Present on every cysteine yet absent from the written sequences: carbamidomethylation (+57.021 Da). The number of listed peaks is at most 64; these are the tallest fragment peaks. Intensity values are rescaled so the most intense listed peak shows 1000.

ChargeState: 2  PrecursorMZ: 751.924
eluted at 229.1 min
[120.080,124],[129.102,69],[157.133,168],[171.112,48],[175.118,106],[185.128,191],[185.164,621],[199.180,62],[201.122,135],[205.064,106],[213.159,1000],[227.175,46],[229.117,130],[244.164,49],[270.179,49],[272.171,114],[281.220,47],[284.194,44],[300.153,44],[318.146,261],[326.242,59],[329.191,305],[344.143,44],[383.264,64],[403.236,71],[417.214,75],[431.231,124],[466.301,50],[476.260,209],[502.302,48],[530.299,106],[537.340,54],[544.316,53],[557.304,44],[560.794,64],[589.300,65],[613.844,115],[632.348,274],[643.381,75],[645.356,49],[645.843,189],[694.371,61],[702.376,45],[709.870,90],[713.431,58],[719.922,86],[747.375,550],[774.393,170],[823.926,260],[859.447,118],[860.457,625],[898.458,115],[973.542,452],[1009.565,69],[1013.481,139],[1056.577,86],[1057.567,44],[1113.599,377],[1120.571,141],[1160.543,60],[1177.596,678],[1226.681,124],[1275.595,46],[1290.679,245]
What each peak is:
| m/z | ion |
|---|---|
| 175.118 | y1 |
| 272.171 | y2 |
| 329.191 | y3 |
| 476.260 | y4 |
| 632.348 | y5 |
| 747.375 | y6 |
| 860.457 | y7 |
| 973.542 | y8 |
| 1120.571 | y9 |
| 560.794 | y9++ |
| 1177.596 | y10 |
| 589.300 | y10++ |
| 1290.679 | y11 |
| 645.843 | y11++ |
| 213.159 | b2 |
| 326.242 | b3 |
| 383.264 | b4 |
| 530.299 | b5 |
| 643.381 | b6 |
| 1056.577 | y9-CH4SO |
| 1113.599 | y10-CH4SO |
| 557.304 | y10-CH4SO++ |
| 1226.681 | y11-CH4SO |
| 613.844 | y11-CH4SO++ |
| 466.301 | b5-CH4SO |
| 1009.565 | b9-H2O |
| 185.164 | a2 |
| 502.302 | a5 |
| 719.922 | prec-CH4SO++ |
| 171.112 | IG internal |
| 199.180 | LI-CO internal |
| 201.122 | LD-CO internal |
| 205.064 | GM[Oxidation] internal |
| 227.175 | LI internal |
| 229.117 | LD internal |
| 284.194 | LIG internal |
| 318.146 | IGM[Oxidation] internal |
| 431.231 | LIGM[Oxidation] internal |
| 120.080 | immonium F |
Ranking:
* VLIGM[Oxidation]LLDK[Formyl]FGPR, 90%
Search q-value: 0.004
Precursor neutral mass: 1501.833 Da

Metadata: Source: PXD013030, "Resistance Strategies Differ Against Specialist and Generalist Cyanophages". Conditions of this sample: organism: Synechococcus; treatment: cyanophage infection. Digested with trypsin. Instrument = Q Exactive; fragmentation = HCD.